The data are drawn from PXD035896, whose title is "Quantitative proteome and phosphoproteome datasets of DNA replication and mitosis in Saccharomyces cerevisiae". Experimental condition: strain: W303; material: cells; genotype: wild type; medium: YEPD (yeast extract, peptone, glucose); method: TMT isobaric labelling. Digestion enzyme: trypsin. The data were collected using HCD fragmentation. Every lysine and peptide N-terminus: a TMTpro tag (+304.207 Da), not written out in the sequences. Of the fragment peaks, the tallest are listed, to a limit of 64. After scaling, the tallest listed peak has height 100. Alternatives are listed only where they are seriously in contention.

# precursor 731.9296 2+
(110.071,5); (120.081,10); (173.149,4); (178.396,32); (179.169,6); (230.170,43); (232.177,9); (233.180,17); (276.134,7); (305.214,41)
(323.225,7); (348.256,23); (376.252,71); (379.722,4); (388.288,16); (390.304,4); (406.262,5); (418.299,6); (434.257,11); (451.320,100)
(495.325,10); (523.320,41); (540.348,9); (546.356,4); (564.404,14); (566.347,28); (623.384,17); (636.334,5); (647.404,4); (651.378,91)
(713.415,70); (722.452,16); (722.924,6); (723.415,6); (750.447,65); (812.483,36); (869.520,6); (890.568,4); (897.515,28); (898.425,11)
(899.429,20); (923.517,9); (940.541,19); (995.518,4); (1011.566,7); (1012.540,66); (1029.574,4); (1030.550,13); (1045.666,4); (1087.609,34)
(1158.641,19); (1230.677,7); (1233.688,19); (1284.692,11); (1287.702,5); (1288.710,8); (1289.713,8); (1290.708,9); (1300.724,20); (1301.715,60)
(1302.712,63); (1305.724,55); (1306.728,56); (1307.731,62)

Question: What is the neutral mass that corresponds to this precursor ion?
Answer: The m/z less the proton mass (1.00728), all multiplied by 2, is 1461.845 Da.

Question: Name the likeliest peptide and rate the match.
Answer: {"AFQVFDK": "99%"}

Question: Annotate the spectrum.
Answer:
120.081	imm F
276.134	FQ internal
305.214	intact tag
348.256	a1
376.252	b1
451.320	y1
495.325	a2
523.320	b2
566.347	y2
623.384	a3
651.378	b3
713.415	y3
722.452	a4
722.924	precursor-H2O(2+)
723.415	precursor-NH3(2+)
750.447	b4
812.483	y4
869.520	a5
897.515	b5
923.517	y5-NH3
940.541	y5
995.518	b6-NH3
1012.540	b6
1087.609	y6

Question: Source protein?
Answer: Myosin light chain 1 (MLC1, P53141), residues 89 to 95.

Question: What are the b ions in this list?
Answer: b1, b2, b3, b4, b5 and b6.

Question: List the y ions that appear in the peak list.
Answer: y1, y2, y3, y4, y5 and y6.

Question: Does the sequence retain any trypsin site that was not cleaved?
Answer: No missed cleavages.